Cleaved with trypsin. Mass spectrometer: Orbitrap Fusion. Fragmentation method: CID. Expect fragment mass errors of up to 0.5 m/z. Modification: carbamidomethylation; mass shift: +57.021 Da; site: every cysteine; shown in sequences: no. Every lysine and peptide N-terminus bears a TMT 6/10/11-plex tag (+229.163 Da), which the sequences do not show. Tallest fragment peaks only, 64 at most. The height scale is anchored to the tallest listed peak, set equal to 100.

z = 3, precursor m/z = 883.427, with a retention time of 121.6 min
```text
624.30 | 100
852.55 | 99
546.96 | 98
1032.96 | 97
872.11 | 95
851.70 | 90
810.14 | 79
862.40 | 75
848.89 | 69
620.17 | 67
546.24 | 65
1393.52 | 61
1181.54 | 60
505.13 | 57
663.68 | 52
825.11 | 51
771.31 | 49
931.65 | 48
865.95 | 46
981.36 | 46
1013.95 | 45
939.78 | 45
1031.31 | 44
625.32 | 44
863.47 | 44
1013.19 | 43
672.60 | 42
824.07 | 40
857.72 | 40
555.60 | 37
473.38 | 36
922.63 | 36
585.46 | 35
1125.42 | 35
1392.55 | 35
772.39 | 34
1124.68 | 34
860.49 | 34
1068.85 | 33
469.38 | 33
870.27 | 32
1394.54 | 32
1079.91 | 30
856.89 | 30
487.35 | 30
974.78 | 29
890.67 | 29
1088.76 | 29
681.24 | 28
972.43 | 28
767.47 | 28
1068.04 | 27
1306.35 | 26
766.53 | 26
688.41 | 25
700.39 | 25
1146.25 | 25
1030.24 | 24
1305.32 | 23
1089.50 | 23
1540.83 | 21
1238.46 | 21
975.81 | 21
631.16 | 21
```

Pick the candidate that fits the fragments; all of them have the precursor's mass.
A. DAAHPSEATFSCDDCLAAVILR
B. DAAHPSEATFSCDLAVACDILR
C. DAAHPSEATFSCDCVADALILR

DAAHPSEATFSCDCVADALILR (C). b and y ion matches: 13 for A, 14 for B and 20 for C.

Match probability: 99%
What each peak is: 624.30 b4, 810.14 b13^2+, 771.31 y7, 939.78 b15^2+, 625.32 b4 iso1, 1013.19 y18^2+, 672.60 b11^2+, 585.46 y5, 1392.55 y12, 1124.68 b19^2+, 856.89 y15^2+, 487.35 b3, 974.78 b16^2+, 1068.04 b18^2+, 700.39 y6, 1238.46 b10-H2O